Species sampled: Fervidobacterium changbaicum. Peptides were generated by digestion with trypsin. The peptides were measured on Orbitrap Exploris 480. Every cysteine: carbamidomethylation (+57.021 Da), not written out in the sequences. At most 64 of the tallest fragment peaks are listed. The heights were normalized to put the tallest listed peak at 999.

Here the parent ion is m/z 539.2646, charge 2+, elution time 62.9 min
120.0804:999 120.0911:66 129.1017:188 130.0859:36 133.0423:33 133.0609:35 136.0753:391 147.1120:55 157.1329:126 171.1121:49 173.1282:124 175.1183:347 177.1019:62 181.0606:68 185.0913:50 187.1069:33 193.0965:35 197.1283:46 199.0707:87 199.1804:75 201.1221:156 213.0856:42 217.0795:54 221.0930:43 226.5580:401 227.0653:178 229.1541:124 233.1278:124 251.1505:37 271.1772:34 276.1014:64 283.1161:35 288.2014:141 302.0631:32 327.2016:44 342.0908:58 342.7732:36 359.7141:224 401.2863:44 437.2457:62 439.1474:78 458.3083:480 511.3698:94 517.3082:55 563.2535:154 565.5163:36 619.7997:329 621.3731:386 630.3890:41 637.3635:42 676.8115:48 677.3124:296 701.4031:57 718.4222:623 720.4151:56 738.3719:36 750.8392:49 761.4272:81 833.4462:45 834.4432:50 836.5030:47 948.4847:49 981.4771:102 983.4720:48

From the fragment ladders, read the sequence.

The precursor appears at m/z 539.2646 with charge 2+; its neutral mass is 1076.515 Da.

y ladder, read from the C-terminal end, beginning with water plus a proton (19.018):
y1 175.1183: +156.1005 = R
y2 288.2014: +113.0831 = L/I
y3 401.2863: +113.0849 = L/I
y4 458.3083: +57.0220 = G
y5 621.3731: +163.0648 = Y
y6 718.4222: +97.0491 = P
y7 833.4462: +115.0240 = D
y8 948.4847: +115.0385 = D
Subtracting the last y ion from MH+: 129.04 = E

Peptide match EDDPYGLLR; calc. mass 1076.514 Da. Telling L from I takes more than these masses.

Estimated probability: 0.99
Fragment annotation: 136.0753 (Y immonium), 175.1183 (y1), 217.0795 (a2), 227.0653 (b2-H2O), 271.1772 (y2-NH3), 288.2014 (y2), 342.0908 (b3-H2O), 359.7141 (y6 2+), 401.2863 (y3), 439.1474 (b4-H2O), 458.3083 (y4), 621.3731 (y5), 701.4031 (y6-NH3), 718.4222 (y6), 833.4462 (y7), 948.4847 (y8)